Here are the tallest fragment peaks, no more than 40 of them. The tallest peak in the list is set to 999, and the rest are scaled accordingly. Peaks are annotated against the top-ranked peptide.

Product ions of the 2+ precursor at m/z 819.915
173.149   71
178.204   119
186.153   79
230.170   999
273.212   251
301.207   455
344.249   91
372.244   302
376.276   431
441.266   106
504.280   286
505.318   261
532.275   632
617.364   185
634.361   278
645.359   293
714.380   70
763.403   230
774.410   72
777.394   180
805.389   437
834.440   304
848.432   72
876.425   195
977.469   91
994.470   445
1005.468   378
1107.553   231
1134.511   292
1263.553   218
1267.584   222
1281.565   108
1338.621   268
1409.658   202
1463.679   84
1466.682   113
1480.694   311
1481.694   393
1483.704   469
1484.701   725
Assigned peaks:
376.276 → y1 +K[TMT6plex]
505.318 → y2 +E
634.361 → y3 +E
763.403 → y4 +E
834.440 → y5 +A
994.470 → y6 +C[Carbamidomethyl]
1107.553 → y7 +I
1267.584 → y8 +C[Carbamidomethyl]
1338.621 → y9 +A
301.207 → b1 +[TMT6plex]-A
372.244 → b2 +A
532.275 → b3 +C[Carbamidomethyl]
645.359 → b4 +I
805.389 → b5 +C[Carbamidomethyl]
876.425 → b6 +A
1005.468 → b7 +E
1134.511 → b8 +E
1263.553 → b9 +E
273.212 → a1
344.249 → a2
504.280 → a3
617.364 → a4
777.394 → a5
848.432 → a6
977.469 → a7
230.170 → tag ion
Match: [TMT6plex]-AAC[Carbamidomethyl]IC[Carbamidomethyl]AEEEK[TMT6plex]
Assignment confidence: very strong, 99%
Modifications: a TMT 6/10/11-plex tag on the N-terminus, carbamidomethylation on C3, carbamidomethylation on C5 and a TMT 6/10/11-plex tag on K10
Elemental formula: C62[13C]8H117N15[15N]2O23S2
Calculated mass: 1637.8159 Da
Share of listed intensity explained: 73%
Cleavages seen: 9 of 9
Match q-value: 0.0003
Residues the ladder does not order: none

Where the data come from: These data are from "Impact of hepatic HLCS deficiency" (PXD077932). Biological source: Mus musculus. The digesting enzyme was trypsin. These are HCD spectra acquired on Orbitrap Fusion Lumos.